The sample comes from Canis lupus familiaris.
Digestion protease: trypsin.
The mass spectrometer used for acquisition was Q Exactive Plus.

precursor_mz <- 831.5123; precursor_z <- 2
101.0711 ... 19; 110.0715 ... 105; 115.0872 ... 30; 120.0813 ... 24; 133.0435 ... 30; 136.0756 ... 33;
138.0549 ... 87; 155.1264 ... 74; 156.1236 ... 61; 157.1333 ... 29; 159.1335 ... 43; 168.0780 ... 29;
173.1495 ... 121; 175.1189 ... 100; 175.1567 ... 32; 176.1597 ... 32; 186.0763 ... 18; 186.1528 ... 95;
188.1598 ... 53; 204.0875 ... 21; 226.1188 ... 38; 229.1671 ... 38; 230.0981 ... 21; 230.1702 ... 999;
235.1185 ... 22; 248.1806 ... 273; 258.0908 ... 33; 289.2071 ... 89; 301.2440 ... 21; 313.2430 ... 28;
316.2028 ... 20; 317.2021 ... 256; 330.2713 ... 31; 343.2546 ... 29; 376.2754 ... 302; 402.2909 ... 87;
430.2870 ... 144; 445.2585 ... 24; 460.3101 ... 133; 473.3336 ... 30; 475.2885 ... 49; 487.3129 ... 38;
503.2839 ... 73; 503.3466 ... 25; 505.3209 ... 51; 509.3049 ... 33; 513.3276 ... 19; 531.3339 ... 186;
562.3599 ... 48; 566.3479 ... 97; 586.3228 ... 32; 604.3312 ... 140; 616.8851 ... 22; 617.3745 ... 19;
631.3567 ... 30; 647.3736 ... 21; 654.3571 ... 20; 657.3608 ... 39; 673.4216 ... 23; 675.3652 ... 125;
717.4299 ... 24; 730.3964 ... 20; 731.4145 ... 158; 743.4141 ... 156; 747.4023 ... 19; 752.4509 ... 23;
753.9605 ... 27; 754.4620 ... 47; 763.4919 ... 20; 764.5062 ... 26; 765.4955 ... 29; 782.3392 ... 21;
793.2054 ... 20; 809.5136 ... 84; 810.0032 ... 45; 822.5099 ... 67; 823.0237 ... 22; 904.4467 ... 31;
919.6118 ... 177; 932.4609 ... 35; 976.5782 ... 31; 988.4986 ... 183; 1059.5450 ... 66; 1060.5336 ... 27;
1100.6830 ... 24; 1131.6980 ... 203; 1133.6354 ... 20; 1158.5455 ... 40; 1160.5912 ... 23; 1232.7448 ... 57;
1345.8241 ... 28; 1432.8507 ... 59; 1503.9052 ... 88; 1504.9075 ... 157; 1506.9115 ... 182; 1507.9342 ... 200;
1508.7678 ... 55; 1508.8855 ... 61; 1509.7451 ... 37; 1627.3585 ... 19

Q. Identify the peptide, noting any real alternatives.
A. {"[+229.1629]-SLTPDK[+229.1629]WK[+229.1629]": "near certain, 99%"}

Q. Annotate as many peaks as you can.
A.
m/z 230.1702: intact tag
m/z 289.2071: a1
m/z 317.2021: b1
m/z 376.2754: y1
m/z 402.2909: a2
m/z 430.2870: b2
m/z 503.3466: a3
m/z 509.3049: y4-17^2
m/z 513.3276: b3-18
m/z 531.3339: b3
m/z 562.3599: y2
m/z 566.3479: y5^2
m/z 673.4216: y7^2
m/z 743.4141: b5
m/z 822.5099: precursor-18^2
m/z 919.6118: y3
m/z 1100.6830: b6
m/z 1131.6980: y5
m/z 1232.7448: y6
m/z 1345.8241: y7
Probably mixed in: [+229.1629]-SWTAPC[+57.0215]PEEK[+229.1629] [z=2] - b2 503.2839, y2 505.3209, b3 604.3312, b4 675.3652, y4 731.4145, y6 988.4986, b8 1158.5455, y8 1160.5912